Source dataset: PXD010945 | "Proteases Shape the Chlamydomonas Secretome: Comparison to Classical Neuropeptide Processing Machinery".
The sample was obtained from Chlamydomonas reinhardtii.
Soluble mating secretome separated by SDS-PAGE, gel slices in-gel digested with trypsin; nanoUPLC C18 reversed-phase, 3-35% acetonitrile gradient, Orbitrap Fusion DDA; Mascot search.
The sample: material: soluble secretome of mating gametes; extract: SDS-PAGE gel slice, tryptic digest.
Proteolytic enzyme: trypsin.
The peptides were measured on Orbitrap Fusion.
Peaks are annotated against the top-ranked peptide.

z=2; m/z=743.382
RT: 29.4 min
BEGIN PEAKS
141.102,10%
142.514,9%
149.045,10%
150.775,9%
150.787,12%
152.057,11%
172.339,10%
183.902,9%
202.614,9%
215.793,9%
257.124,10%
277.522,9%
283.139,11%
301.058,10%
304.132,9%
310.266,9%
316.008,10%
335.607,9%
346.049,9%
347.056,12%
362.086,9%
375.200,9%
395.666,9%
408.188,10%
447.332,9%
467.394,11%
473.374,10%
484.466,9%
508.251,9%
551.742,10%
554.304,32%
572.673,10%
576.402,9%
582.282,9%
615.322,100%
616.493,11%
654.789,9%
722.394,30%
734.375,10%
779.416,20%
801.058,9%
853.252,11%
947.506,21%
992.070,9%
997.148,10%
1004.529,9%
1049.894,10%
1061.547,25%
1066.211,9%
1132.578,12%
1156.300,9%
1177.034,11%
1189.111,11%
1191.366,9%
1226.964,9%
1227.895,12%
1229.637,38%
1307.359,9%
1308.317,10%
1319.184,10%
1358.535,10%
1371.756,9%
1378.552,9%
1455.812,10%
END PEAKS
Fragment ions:
554.304	y5
722.394	y7
779.416	y8
947.506	y10
1004.529	y11
1061.547	y12
1132.578	y13
1229.637	y14
615.322	y14²⁺
257.124	b3
408.188	b5-NH3
734.375	parent-H2O²⁺
283.139	internal GQP
Best candidate: AGQPAGGPAGPAPGPQR
Match probability: 99%
PTMs: none | Chemical formula: C63H100N22O20 | Calculated monoisotopic mass: 1484.7484 Da | Matched intensity: 40% | Backbone bonds with an ion: 8 of 16 | Protein match: Protein transport protein SEC23 (CHLRE_03g180850v5, A8JH39) | Location: 208-224 | Taxon: Chlamydomonas reinhardtii | Precursor neutral mass: 1484.749 Da | Order taken from the database: A1-Q3, P8-A9, P11-A12, P13-R17